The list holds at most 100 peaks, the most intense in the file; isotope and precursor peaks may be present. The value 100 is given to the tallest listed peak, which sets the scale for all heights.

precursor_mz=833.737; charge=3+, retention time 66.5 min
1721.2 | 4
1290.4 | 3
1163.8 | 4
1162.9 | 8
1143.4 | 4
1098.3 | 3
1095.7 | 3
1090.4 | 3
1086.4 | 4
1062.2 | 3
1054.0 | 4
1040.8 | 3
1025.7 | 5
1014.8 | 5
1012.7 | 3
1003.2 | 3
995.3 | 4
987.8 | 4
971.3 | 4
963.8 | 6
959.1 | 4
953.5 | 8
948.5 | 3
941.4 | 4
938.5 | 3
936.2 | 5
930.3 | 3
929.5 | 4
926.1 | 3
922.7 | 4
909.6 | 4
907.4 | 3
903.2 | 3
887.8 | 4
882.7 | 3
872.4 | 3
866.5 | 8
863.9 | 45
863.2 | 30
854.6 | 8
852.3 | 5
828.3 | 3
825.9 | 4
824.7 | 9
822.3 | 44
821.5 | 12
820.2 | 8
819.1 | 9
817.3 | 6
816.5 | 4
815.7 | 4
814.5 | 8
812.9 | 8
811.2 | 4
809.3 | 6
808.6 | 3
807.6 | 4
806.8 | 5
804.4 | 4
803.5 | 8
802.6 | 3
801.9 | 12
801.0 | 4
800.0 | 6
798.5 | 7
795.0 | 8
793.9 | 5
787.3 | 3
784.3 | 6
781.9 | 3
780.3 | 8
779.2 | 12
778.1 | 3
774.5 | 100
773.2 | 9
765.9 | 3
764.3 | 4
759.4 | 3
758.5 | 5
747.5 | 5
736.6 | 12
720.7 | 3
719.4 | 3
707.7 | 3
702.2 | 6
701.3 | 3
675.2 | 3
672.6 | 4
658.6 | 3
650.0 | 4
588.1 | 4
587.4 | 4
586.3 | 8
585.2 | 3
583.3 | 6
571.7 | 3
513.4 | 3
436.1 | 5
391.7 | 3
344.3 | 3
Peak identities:
344.3  b1
583.3  y4
774.5  b5
779.2  y6
863.9  y16++
866.5  y7
953.5  y8
Proposed peptides:
1. [TMT6plex]-NTETVPSQN[Deamidated]NSGSSSPVFNFR: 0.45
2. [TMT6plex]-NTETVPSQNN[Deamidated]SGSSSPVFNFR: 0.35
3. [TMT6plex]-NTETVPSQ[Deamidated]NNSGSSSPVFNFR: 0.05
4. another sequence or form: 0.15
Source protein: Calmodulin-regulated spectrin-associated protein 3 (Camsap3, Q80VC9); Taxon: Mus musculus

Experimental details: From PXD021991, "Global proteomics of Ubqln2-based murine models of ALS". Organisms in this study: Homo sapiens and Mus musculus. Conditions of this sample: material: hippocampus; tmt channels: Ubqln2 knockout and wild type littermates mixed; method: TMT10-plex SPS-MS3, Orbitrap Fusion; fraction: 1. Cleaved with trypsin. Peptides were fragmented with CID. Fragment masses are of low resolution, good to about 0.5 m/z.